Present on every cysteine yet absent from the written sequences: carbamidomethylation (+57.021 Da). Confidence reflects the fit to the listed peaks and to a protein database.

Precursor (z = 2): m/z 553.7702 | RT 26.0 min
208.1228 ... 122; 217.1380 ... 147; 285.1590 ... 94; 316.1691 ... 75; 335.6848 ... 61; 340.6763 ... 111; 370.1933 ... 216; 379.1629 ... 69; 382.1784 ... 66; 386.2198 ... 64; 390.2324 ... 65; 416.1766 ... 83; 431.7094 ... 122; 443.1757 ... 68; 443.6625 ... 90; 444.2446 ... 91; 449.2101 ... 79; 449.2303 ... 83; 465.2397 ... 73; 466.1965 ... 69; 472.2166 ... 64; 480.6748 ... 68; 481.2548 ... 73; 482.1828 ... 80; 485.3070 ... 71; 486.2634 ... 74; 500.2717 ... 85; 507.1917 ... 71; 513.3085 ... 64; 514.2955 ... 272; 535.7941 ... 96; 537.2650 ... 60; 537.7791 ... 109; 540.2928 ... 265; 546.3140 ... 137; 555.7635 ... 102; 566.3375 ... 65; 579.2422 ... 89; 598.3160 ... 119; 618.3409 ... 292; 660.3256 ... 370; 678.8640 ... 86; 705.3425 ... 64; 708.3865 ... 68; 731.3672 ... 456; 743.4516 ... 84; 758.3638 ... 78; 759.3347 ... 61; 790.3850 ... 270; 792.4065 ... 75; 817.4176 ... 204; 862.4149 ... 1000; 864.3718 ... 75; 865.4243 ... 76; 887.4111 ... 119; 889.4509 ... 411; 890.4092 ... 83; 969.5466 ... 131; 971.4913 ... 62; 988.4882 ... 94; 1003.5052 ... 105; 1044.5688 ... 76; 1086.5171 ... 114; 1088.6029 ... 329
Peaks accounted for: [(660.3256, "y6+"), (731.3672, "y7+"), (862.4149, "y8+"), (431.7094, "y8++"), (217.1380, "a2+"), (316.1691, "internal-LMA")]
Proposed sequence: MLMADTTAPR - 90%
Formula: C45H79N13O15S2 | Intensity explained: 25% | Backbone bonds with an ion: 3 of 9 | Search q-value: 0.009 | Source protein: Oligopeptide transporter (CCNA_02729, A0A0H3CBB6) | Protein positions: 1-10 | Precursor neutral mass: 1105.526 Da | Order taken from the database: M1-L2, D5-R10

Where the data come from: Sample origin: Caulobacter vibrioides NA1000. Sample details: strain: NA1000; material: whole cells. The protease used was trypsin. MS used: timsTOF Pro.